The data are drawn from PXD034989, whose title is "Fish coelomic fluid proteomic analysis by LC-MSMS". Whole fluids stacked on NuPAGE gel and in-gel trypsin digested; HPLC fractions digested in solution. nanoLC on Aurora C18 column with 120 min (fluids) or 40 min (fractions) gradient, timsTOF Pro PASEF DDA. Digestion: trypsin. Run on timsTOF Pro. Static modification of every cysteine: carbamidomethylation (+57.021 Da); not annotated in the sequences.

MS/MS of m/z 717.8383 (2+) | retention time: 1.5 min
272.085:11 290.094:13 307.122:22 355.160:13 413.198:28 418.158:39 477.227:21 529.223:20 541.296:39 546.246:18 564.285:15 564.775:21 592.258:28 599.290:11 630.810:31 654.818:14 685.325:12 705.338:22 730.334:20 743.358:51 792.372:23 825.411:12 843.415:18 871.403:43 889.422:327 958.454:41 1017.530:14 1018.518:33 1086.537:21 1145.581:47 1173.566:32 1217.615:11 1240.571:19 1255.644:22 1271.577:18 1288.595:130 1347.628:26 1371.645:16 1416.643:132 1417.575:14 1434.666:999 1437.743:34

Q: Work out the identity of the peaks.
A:
ion	m/z
precursor	1434.666
y8	889.422
b12	1288.595
y10	1145.581
y8-H2O	871.403
b9	958.454
b4	418.158
internal PSLDK	541.296
b11	1173.566
y11++	630.810
internal PSLD	413.198
y5	592.258
y12	1347.628
y7	792.372
y6	705.338
y10-NH3++	564.775
b10	1086.537
y4	477.227
b5-NH3	529.223
b7	730.334
b8	843.415
b12-NH3	1271.577
b5	546.246
y10-H2O++	564.285
y9	1017.530
b3	290.094
b8-H2O	825.411
b3-H2O	272.085

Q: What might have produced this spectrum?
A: SSDQKPSLDKSDQ
Conf.: firm, 99%
Competing matches: -

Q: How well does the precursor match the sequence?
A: The theoretical m/z is 717.8390, which gives an error of -1.0 ppm.

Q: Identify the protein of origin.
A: Saxitoxin and tetrodotoxin-binding protein 1-like (LOC109066288, A0A8C2PYH6, Cyprinus carpio), residues 190 to 202 (shared; other genes: 9).